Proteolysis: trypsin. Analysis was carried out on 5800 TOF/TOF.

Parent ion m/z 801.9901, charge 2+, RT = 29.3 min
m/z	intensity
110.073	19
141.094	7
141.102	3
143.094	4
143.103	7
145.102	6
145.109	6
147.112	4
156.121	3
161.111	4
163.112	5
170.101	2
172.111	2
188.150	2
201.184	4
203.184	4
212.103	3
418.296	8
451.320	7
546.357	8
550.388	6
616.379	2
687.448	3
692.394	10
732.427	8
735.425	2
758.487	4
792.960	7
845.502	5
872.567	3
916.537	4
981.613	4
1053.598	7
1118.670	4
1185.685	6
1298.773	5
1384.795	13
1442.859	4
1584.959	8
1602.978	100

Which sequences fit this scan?
[iTRAQ8plex]-LQGEIAHVK[iTRAQ8plex], almost certain, 99%

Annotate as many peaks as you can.
110.07 (imm(H)), 418.30 (b1), 451.32 (y1), 546.36 (b2), 550.39 (y2), 687.45 (y3), 732.43 (b4), 758.49 (y4), 845.50 (b5), 916.54 (b6), 1053.60 (b7), 1185.69 (y8), 1602.98 (p)

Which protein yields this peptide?
Keratin, type II cytoskeletal 2 epidermal (KRT2, P35908, Homo sapiens), residues 406 to 414.

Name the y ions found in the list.
y1, y2, y3, y4 and y8.

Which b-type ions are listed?
b1, b2, b4, b5, b6 and b7.